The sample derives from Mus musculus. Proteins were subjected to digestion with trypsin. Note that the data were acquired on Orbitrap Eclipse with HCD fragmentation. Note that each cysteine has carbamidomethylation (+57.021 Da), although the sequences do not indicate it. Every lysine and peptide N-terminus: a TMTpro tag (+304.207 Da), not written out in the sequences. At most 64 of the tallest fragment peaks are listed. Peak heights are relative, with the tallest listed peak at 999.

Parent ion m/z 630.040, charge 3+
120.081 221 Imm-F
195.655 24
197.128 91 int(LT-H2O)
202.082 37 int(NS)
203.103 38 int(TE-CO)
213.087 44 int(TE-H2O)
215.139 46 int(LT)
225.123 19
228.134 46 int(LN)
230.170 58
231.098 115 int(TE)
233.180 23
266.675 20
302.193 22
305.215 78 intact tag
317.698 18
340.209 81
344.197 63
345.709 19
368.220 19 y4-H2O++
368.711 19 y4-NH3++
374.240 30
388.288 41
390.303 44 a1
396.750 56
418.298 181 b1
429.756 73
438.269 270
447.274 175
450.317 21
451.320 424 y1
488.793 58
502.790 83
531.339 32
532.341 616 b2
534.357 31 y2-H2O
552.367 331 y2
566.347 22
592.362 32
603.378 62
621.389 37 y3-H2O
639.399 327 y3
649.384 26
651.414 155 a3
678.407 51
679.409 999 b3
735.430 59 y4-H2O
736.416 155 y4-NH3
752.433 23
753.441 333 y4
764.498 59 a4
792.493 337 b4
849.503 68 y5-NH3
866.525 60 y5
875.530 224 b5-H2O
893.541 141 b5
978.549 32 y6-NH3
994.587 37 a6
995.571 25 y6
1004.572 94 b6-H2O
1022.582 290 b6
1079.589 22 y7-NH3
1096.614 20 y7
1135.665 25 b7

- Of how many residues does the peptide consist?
  The peptide is 11 residues long.

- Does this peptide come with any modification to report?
  Negative.

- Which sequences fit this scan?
  1. INFLTELNSTK: secure, 99%

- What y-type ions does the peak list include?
  y1, y2, y3, y4, y5, y6 and y7.